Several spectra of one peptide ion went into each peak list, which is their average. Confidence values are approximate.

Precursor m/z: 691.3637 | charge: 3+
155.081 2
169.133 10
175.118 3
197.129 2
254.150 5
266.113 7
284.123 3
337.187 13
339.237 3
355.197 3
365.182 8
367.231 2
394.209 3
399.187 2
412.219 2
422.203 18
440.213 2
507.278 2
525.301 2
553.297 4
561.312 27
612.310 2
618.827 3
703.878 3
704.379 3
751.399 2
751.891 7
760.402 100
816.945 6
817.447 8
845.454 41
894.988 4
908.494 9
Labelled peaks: 155.081 b2 | 365.182 b4-18 | 412.219 a5 | 422.203 b5-18 | 440.213 b5 | 525.301 a6 | 553.297 b6
Putative peptide: GPDIGLLGLSLGADVC(+57.02)LIMAS
Estimated probability: 0.60
Also possible: none of these (prob. 0.40)

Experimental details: The sample was obtained from Mus musculus. The experiment used HCD for fragmentation.